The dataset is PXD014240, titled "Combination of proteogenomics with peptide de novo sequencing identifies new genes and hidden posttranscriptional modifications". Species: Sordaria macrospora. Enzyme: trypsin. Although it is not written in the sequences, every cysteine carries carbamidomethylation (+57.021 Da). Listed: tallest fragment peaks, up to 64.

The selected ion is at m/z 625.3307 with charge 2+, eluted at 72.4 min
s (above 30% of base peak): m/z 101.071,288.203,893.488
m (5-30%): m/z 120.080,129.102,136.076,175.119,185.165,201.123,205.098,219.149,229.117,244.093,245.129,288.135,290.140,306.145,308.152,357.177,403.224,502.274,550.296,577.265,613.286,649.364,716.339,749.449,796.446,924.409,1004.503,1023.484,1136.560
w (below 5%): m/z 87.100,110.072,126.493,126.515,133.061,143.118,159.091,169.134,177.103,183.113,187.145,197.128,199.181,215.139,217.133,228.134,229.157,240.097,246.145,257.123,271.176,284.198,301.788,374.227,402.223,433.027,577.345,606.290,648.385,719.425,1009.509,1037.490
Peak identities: 175.119 is y1; 288.203 is y2; 403.224 is y3; 550.296 is y4; 649.364 is y5; 796.446 is y6; 893.488 is y7; 1136.560 is y9; 229.117 is b2; 357.177 is b3; 271.176 is y2-NH3; 1004.503 is y8-NH3; 502.274 is y8-H2O++; 201.123 is a2; 217.133 is internal-PF-CO; 244.093 is internal-DQ; 245.129 is internal-PF; 606.290 is internal-PFVFD; 101.071 is Imm-Q; 120.080 is Imm-F
Top candidate: LDQPFVFDIR - secure, 99%
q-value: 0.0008